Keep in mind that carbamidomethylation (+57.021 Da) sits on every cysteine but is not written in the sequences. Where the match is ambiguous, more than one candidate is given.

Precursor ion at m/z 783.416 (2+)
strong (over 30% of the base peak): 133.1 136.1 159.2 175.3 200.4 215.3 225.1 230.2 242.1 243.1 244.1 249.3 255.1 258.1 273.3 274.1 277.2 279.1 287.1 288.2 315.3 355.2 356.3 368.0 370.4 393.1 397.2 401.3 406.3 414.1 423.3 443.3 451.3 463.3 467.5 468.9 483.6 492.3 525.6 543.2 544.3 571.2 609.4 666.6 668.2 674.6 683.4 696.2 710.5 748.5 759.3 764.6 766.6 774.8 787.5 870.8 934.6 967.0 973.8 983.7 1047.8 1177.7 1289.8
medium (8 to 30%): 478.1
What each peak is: 175.3 (y1) | 787.5 (y7) | 934.6 (y8) | 1047.8 (y9) | 1289.8 (y11) | 277.2 (b2) | 406.3 (b3) | 249.3 (a2) | 774.8 (precursor-H2O²⁺) | 136.1 (Imm-Y)
Best hit: LYELLM[Oxidation]DEGVVIR 99%
Theoretical neutral mass: 1564.8171 Da
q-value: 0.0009
Protein match: Uncharacterized protein (DR_A0182, Q9RYX2)
Residues: 74-86
Neutral mass: 1564.817 Da
Stretches of unproven order: L1-Y2, D7-I12

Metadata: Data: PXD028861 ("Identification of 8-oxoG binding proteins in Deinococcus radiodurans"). The sample was sourced from Deinococcus radiodurans R1 = ATCC 13939 = DSM 20539. The proteins underwent trypsin digestion. Precursor fragmentation: HCD. The fragment scans are low resolution (about ±0.5 m/z).